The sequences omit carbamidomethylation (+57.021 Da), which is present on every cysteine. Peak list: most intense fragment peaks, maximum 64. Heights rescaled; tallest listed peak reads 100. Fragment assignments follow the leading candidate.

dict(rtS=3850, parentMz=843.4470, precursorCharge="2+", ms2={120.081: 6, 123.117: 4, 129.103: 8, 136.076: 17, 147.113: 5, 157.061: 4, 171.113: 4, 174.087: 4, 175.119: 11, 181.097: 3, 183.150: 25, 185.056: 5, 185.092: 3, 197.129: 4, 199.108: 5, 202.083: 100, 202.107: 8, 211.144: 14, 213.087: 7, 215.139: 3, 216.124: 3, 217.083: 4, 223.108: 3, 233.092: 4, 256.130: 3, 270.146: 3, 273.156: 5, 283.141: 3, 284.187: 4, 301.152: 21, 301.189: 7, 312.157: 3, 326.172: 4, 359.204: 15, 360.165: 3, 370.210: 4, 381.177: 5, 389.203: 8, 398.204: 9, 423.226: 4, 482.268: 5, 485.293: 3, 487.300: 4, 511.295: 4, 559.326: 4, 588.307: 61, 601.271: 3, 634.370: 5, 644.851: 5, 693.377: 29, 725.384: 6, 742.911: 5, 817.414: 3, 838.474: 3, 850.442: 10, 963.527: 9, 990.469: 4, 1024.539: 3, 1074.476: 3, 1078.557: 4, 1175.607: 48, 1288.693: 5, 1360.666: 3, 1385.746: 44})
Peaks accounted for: 175.119 = y1 +R | 359.204 = y3 +PS | 487.300 = y4 +K | 634.370 = y5 +F | 850.442 = y7 +SE | 963.527 = y8 +I | 482.268 = y8²⁺ | 1078.557 = y9 +D | 1175.607 = y10 +P | 588.307 = y10²⁺ | 1288.693 = y11 +L | 644.851 = y11²⁺ | 1385.746 = y12 +P | 693.377 = y12²⁺ | 742.911 = y13²⁺ +V | 202.083 = b2 +SN | 301.152 = b3 +V | 398.204 = b4 +P | 185.056 = b2-NH3 | 283.141 = b3-H2O | 381.177 = b4-NH3 | 174.087 = a2 | 273.156 = a3 | 370.210 = a4 | 183.150 = internal-PL-CO | 185.092 = internal-PS | 197.129 = internal-VP | 211.144 = internal-PL | 213.087 = internal-PD | 217.083 = internal-SE | 326.172 = internal-LPD | 423.226 = internal-PLPD | 120.081 = imm F
ID: SNVPLPDISEFKPSR
P(correct): 99%
PTMs: none; Molecular formula: C75H120N20O24; Error: +0.6 ppm; Backbone bonds with an ion: 11 of 14; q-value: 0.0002; Protein match: Uncharacterized protein (Esi_0000_0239, D8LB46); Taxon: Ectocarpus siliculosus; Measured neutral mass: 1684.879 Da; Stretches of unproven order: S1-N2, S9-E10, P13-S14

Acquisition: In terms of species, the sample is from Ectocarpus siliculosus. Conditions of this sample: strain: Ec32; material: histones from isolated nuclei; extract: acid-extracted histones, SDS-PAGE gel band, protease digest. The peptides result from digestion with trypsin. Note that the data were acquired on Q Exactive HF-X with HCD fragmentation.